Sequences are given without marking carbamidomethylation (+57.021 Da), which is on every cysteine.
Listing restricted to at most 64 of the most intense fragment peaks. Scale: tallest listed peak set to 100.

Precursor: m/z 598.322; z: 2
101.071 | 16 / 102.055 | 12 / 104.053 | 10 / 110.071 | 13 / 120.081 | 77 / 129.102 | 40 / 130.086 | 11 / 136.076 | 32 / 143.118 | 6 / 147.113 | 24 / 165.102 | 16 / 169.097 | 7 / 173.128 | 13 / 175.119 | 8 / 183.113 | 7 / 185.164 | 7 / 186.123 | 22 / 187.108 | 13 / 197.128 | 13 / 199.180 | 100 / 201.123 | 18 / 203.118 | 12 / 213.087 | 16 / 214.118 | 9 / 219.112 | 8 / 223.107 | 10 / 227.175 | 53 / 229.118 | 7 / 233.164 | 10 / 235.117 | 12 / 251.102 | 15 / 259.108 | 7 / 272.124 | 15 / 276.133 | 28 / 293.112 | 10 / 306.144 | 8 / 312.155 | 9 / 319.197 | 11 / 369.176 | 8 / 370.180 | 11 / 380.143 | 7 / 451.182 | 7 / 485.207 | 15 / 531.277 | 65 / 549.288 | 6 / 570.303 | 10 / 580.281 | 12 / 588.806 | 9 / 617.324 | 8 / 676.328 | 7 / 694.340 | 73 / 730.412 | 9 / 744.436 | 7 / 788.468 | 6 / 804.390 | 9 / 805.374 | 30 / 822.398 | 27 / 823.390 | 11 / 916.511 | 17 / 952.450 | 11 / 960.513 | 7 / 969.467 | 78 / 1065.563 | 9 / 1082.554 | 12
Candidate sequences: {"LLFQYPDATK": "99%"}
Calculated monoisotopic mass: 1194.6285 Da | Bonds covered: 7 of 9 | Neutral mass: 1194.629 Da | Order not fixed by the main ion series: P6-D7, A8-T9
Explained peaks:
ion	m/z
immonium Q	101.071
immonium F	120.081
y1-H2O	129.102
y1-NH3	130.086
immonium Y	136.076
y1	147.113
a2	199.180
internal-PD	213.087
b2	227.175
internal-FQ	276.133
y3	319.197
y5	531.277
y6-H2O	676.328
y6	694.340
y7-H2O	804.390
y7-NH3	805.374
y7	822.398
y8	969.467
y9	1082.554

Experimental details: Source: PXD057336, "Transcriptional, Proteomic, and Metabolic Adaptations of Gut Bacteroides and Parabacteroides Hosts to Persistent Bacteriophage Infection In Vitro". Enzyme: trypsin. Peptides were fragmented with HCD and the spectra were recorded on Orbitrap Exploris 480.